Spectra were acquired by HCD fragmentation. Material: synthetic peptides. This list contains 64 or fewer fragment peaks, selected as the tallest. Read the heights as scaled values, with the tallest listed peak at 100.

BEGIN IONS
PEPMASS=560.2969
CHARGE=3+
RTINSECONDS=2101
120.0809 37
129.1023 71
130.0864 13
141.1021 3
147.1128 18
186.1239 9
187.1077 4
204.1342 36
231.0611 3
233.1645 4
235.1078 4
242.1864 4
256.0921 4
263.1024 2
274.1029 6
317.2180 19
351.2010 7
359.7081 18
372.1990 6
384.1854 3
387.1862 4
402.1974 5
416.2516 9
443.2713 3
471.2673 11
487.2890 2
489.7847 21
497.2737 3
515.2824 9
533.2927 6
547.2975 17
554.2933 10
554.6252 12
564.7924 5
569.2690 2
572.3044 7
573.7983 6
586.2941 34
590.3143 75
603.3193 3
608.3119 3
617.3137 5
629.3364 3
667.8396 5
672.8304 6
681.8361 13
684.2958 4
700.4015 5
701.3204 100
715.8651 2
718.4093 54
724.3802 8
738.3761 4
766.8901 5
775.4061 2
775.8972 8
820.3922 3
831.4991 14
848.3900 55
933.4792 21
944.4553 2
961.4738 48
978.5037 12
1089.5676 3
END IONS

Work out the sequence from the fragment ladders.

The precursor appears at m/z 560.2969 with charge 3+; its neutral mass is 1677.869 Da.

The y series is read from the C-terminus and starts from water plus a proton (19.018):
y1 147.1128: +128.0950 = K
y2 204.1342: +57.0214 = G
y3 317.2180: +113.0838 = L/I
y5 533.2927: +216.0747 = a gap consistent with D + T, or E + S
y6 590.3143: +57.0216 = G
y7 718.4093: +128.0950 = K
y8 831.4991: +113.0898 = L/I
From the last y ion up to MH+: 847.38 = a gap, not read here

b ladder, read from the N-terminal end, beginning with a proton (1.007):
b? 372.1990: +371.1917 = a gap, not read here
b? 471.2673: +99.0683 = V
b? 586.2941: +115.0268 = D
b? 701.3204: +115.0263 = D
b? 848.3900: +147.0696 = F
b? 961.4738: +113.0838 = L/I
b? 1089.5676: +128.0938 = K

Result: (371.1917 Da)VDDFLKG(216.0747 Da)LGK, incomplete where a mass is shown. L stands for leucine or isoleucine, which have the same mass.

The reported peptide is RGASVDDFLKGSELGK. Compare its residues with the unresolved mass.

The gap of 371.1917 is RGAS, calculated 371.192.
The gap of 216.0747 is SE, calculated 216.075.
Calculated mass 1677.869 Da; observed 1677.869 Da.

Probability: 0.99
Explained peaks:
- imm(F), 120.0809
- y(1)-H2O, 129.1023
- y(1)-NH3, 130.0864
- y(1), 147.1128
- y(2)-H2O, 186.1239
- y(2)-NH3, 187.1077
- y(2), 204.1342
- internal-DD, 231.0611
- internal-DF-CO, 235.1078
- internal-LK, 242.1864
- internal-GSE-H2O, 256.0921
- internal-DF, 263.1024
- internal-GSE, 274.1029
- y(3), 317.2180
- y(7) 2+, 359.7081
- b(4), 372.1990
- internal-GSEL, 387.1862
- internal-KGSE, 402.1974
- y(8) 2+, 416.2516
- a(5), 443.2713
- b(5), 471.2673
- y(9) 2+, 489.7847
- y(5)-H2O, 515.2824
- y(5), 533.2927
- y(10) 2+, 547.2975
- prec-H2O 3+, 554.2933
- prec-NH3 3+, 554.6252
- b(11)-H2O 2+, 564.7924
- b(6)-NH3, 569.2690
- y(6)-H2O, 572.3044
- b(11) 2+, 573.7983
- b(6), 586.2941
- y(6), 590.3143
- b(12)-H2O 2+, 608.3119
- b(12) 2+, 617.3137
- b(13)-H2O 2+, 672.8304
- b(13) 2+, 681.8361
- b(7)-NH3, 684.2958
- y(7)-H2O, 700.4015
- b(7), 701.3204
- y(7), 718.4093
- y(14)-H2O 2+, 724.3802
- b(14) 2+, 738.3761
- b(15) 2+, 766.8901
- a(8), 820.3922
- y(8), 831.4991
- b(8), 848.3900
- a(9), 933.4792
- b(9)-NH3, 944.4553
- b(9), 961.4738
- b(10), 1089.5676